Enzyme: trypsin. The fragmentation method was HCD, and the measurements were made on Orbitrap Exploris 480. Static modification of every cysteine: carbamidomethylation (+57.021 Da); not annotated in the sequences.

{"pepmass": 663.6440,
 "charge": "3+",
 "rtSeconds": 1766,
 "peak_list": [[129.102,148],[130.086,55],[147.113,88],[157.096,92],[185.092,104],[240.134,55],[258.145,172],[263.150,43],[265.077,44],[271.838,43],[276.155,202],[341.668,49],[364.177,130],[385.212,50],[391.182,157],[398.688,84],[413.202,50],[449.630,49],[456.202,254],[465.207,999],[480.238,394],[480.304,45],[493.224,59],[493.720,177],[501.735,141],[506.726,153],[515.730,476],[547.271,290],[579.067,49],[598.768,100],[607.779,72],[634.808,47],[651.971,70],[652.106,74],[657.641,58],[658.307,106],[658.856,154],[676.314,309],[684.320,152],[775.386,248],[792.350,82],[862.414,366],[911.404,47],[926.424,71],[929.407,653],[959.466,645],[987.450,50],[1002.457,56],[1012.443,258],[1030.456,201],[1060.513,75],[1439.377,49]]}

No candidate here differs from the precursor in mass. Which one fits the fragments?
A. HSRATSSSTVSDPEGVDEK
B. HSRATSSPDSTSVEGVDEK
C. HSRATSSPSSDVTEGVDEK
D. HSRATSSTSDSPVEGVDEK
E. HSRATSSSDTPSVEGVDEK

E, namely HSRATSSSDTPSVEGVDEK.

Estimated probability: 0.99
Peak identities:
129.102 y1-H2O
130.086 y1-NH3
147.113 y1
157.096 internal GV
185.092 internal PS
258.145 y2-H2O
276.155 y2
364.177 b7^2
391.182 y3
398.688 b8-H2O^2
413.202 internal PSVE
456.202 b9-H2O^2
465.207 b9^2
480.238 y9^2
506.726 b10-H2O^2
515.730 b10^2
547.271 y5
598.768 b12-H2O^2
607.779 b12^2
657.641 parent-H2O^3
658.307 y6-H2O
676.314 y6
775.386 y7
862.414 y8
911.404 b9-H2O
926.424 y18^2
929.407 b9
959.466 y9
1002.457 a10
1012.443 b10-H2O
1030.456 b10
1060.513 y10